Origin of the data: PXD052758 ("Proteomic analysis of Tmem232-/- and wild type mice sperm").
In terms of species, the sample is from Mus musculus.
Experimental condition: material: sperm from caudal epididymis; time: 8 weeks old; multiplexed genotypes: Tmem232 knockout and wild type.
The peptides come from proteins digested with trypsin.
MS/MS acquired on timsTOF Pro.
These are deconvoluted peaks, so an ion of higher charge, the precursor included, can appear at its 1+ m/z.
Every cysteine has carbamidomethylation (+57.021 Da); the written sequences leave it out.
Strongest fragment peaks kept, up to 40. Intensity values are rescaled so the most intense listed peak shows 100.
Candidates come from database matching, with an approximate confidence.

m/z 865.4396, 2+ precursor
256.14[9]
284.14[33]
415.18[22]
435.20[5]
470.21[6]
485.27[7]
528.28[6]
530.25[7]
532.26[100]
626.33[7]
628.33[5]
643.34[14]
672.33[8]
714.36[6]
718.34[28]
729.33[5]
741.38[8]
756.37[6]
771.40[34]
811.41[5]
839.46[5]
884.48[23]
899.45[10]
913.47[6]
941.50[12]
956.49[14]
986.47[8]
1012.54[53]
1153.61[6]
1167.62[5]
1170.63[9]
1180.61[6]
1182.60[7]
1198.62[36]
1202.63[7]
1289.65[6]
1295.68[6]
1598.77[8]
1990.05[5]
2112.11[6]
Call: IVSGQSAQLGAWPWMV - 99%
Mods: none
Monoisotopic mass: 1728.8658 Da
Error: -0.6 ppm
Intensity explained: 71%
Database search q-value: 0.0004
From protein: Acrosin (Acr, P23578)
Protein positions: 43-58
Protein's organism: Mus musculus
Order not fixed by the main ion series: I1-Q5, S6-A7, W14-V16
Ions assigned:
532.26: y4
1012.54: b11
1198.62: b12
771.40: b8
284.14: int(WP)
718.34: y5
884.48: b9
415.18: int(PWM)
643.34: b7
941.50: b10
256.14: int(WP-28)
1598.77: y15-18
485.27: b5
1295.68: b13
1180.61: b12-18
435.20: y3